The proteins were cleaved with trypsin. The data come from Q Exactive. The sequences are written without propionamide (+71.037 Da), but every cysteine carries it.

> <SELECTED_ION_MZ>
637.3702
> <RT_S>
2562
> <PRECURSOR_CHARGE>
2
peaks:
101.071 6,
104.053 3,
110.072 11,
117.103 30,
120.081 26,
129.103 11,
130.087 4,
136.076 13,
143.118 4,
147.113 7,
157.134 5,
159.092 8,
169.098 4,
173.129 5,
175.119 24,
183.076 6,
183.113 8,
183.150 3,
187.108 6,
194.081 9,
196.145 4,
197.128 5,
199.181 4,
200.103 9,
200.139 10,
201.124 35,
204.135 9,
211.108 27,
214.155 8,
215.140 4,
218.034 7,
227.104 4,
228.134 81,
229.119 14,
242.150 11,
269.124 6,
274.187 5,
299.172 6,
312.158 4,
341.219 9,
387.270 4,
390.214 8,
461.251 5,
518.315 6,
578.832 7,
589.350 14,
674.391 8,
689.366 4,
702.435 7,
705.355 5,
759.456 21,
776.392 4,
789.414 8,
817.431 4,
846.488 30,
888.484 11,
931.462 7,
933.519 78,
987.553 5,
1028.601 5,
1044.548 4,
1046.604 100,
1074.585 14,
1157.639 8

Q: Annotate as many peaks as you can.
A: {"101.07": "immonium Q", "104.05": "immonium M", "173.13": "int LS-CO", "175.12": "y1", "183.11": "int LS-H2O", "200.14": "a2", "201.12": "int LS", "211.11": "b2-NH3", "214.16": "int QL-CO", "228.13": "b2", "242.15": "int QL", "274.19": "y2", "341.22": "b3", "387.27": "y3", "518.32": "y4", "578.83": "y11-H2O++", "589.35": "y5", "702.44": "y6", "759.46": "y7", "846.49": "y8", "933.52": "y9", "1028.60": "y10-H2O", "1046.60": "y10", "1157.64": "y11-NH3"}

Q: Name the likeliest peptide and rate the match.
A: VQLSSGLAMIVR
Posterior probability: 99%

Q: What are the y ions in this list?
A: y1, y2, y3, y4, y5, y6, y7, y8, y9 and y10.

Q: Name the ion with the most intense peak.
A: Assignment for m/z 1046.604: y10, i.e. the last 10 residues (LSSGLAMIVR), charge 1+.

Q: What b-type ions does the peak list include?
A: b2 and b3.

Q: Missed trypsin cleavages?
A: No missed sites.